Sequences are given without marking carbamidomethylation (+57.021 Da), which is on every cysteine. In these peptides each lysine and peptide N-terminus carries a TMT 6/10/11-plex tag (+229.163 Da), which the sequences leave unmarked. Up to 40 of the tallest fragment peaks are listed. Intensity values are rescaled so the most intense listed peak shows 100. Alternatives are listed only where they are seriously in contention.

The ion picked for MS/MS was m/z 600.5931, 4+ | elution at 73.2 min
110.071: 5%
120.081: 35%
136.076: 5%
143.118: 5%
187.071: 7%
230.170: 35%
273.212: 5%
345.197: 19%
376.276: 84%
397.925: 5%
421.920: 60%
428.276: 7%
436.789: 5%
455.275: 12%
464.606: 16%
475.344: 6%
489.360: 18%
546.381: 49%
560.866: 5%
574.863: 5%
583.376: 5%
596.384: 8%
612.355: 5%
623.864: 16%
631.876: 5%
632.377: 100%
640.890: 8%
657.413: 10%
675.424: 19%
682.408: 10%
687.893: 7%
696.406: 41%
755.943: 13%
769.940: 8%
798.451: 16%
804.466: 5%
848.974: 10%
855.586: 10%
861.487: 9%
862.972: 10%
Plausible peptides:
* KREIYDQFGEEGLK (confidence 0.99)
PTMs: only the fixed ones; Formula: C100[13C]12H178N23[15N]3O31; Mass error: -1.3 ppm; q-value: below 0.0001; Protein match: DnaJ homolog subfamily B member 4 (Dnajb4, Q9D832); Protein positions: 60-73; Precursor neutral mass: 2398.343 Da
Fragment annotation:
- imm(F), 120.081
- imm(Y), 136.076
- int(GE), 187.071
- cleaved tag, 230.170
- y1, 376.276
- b6(3+), 421.920
- b3-NH3(2+), 428.276
- b3(2+), 436.789
- b7(3+), 464.606
- y2, 489.360
- y3, 546.381
- b5(2+), 574.863
- b6-NH3(2+), 623.864
- b6(2+), 632.377
- y4-H2O, 657.413
- y4, 675.424
- b7-NH3(2+), 687.893
- b7(2+), 696.406
- b8(2+), 769.940
- b9(2+), 798.451
- y5, 804.466
- y6, 861.487
- b10(2+), 862.972

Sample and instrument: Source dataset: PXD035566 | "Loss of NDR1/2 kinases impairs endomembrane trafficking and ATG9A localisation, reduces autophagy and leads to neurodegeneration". Sample species: Mus musculus. The sample: strain: C57BL/6J background; material: hippocampus; time: postnatal day 20; extract: total proteome (phospho-enrichment flow-through), high-pH reversed-phase fraction; tmt mix: 5 control and 5 Ndr1/2 double knockout hippocampi; fraction: high-pH fraction 4. Proteins were cut into peptides with trypsin. Instrument: Orbitrap Eclipse; fragmentation: HCD.